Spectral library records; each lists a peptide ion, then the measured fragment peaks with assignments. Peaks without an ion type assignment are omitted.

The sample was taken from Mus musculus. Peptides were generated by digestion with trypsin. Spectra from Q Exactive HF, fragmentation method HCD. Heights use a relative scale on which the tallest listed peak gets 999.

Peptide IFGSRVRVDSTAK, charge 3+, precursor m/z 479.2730
[120.081,256](Imm-F) [129.102,999](y1-H2O) [130.086,894](y1-NH3) [147.113,844](y1) [200.140,109](y2-H2O)
[218.150,103](y2) [233.165,196](a2) [473.269,163](p-H2O 3+) [515.794,389](b9 2+) [559.312,164](b10 2+)
[579.819,208](y11-NH3 2+) [588.326,287](y11 2+) [600.828,182](b11-H2O 2+) [609.837,402](b11 2+) [636.350,100](b12-H2O 2+)
[645.353,639](b12 2+) [652.860,83](y12-H2O 2+) [653.354,285](y12-NH3 2+) [653.858,326](y12-NH3 2+ iso1) [654.357,422](y12-NH3 2+ iso2)
[661.864,423](y12 2+)
Confidence in the match: 99%

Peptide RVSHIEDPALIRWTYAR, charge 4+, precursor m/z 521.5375
[110.072,142](Imm-H) [120.081,580](b2-NH3 2+) [136.076,71](Imm-Y) [175.119,75](y1) [240.638,193](b4 2+)
[297.180,62](b5 2+) [361.702,137](b6 2+) [416.241,62](y10 3+) [419.215,228](b7 2+) [480.268,639](b4)
[510.267,44](y4) [539.812,44](y8 2+) [575.332,65](y9 2+) [615.344,58](y10-NH3 2+) [623.858,999](y10 2+)
[681.369,152](y11 2+) [736.886,55](y12-H2O 2+) [745.893,347](y12 2+) [802.435,65](y13 2+) [802.934,84](y13 2+ iso1)
[837.420,41](b7)
Confidence in the match: 99%

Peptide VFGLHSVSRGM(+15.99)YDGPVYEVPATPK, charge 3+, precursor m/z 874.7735
[110.072,378](Imm-H) [120.081,278](Imm-F) [129.102,233](y1-H2O) [130.087,161](y1-NH3) [136.076,178](Imm-Y)
[147.113,306](y1) [169.097,151](int(PA)) [219.149,240](a2) [226.155,157](y2-H2O) [244.166,999](y2)
[247.144,88](b2) [270.144,160](int(PAT)) [304.166,470](b3) [345.214,78](y3) [513.303,473](y5)
[526.315,142](a5) [554.309,186](b5) [612.369,68](y6) [761.856,183](b14 2+) [841.754,214](y23 3+)
[859.924,367](b16 2+) [868.777,354](p-H2O 3+) [869.101,488](p-NH3 3+) [904.471,187](y8) [941.452,201](b17 2+)
[1003.006,145](y19-CH4SO 2+) [1003.507,216](y19-CH4SO 2+ iso1) [1005.972,511](b18 2+) [1006.481,724](b18 2+ iso1) [1035.010,349](y19 2+)
[1046.501,75](b19-H2O 2+) [1055.507,356](b19 2+) [1071.530,225](y20-CH4SO 2+) [1103.541,355](y20 2+) [1157.625,410](y11)
[1188.584,69](y22 2+)
Confidence in the match: 99%

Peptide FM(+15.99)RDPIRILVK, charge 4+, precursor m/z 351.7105
[120.081,999](Imm-F) [129.102,308](y1-H2O) [130.086,313](y1-NH3) [147.113,389](y1) [213.158,23](int(LV))
[226.110,36](b3 2+) [246.182,32](y2) [280.201,40](y7 3+) [283.624,156](b4 2+) [367.243,28](int(PIR))
[370.577,39](y9 3+) [419.171,104](int(M(+15.99)RD)) [419.590,87](y10 3+) [419.798,255](y7 2+) [466.742,33](b7 2+)
[579.827,34](b9 2+) [593.416,79](int(PIRIL)) [692.484,80](int(PIRILV))
Confidence in the match: 99%

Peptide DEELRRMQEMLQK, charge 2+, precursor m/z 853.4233
[101.071,43](Imm-Q) [129.103,89](y1-H2O) [130.086,56](y1-NH3) [147.112,109](y1) [258.144,49](y2-NH3)
[275.171,43](y2) [519.295,62](y4) [594.280,54](b9 2+) [659.806,50](b10 2+) [666.867,219](y10 2+)
[716.338,68](b11 2+) [722.871,47](y11-NH3 2+) [723.373,48](y11-NH3 2+ iso1) [731.390,176](y11 2+) [780.372,187](b12 2+)
[786.904,46](y12-H2O 2+) [787.400,89](y12-NH3 2+) [795.908,673](y12 2+) [799.403,44](b6) [844.420,295](p-H2O 2+)
[844.912,999](p-NH3 2+) [1301.555,48](b10-NH3) [1414.644,59](b11-NH3)
Confidence in the match: 99%

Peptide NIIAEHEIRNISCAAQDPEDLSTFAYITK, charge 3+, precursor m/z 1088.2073
[120.081,186](Imm-F) [129.103,150](y1-H2O) [136.076,198](Imm-Y) [147.113,172](y1) [200.140,478](a2)
[228.134,390](b2) [248.160,238](y2) [341.219,201](b3) [361.245,148](y3) [524.308,129](y4)
[595.823,120](b10 2+) [652.371,104](b11 2+) [692.859,350](y12 2+) [695.883,115](b12 2+) [782.899,379](b14 2+)
[818.427,323](b15 2+) [843.461,128](y7) [882.449,241](b16 2+) [930.501,272](y8) [939.966,999](b17 2+)
[1043.568,156](y9) [1082.534,201](p-NH3 3+) [1110.524,118](b20 2+) [1111.020,203](b20 2+ iso1) [1158.601,181](y10)
[1167.068,109](b21 2+) [1252.594,108](b23-NH3 2+) [1303.700,115](b11) [1361.661,159](y24 2+) [1384.703,823](y12)
[1461.693,136](y26 2+) [1499.721,244](y13) [1878.906,127](b17)
Confidence in the match: 99%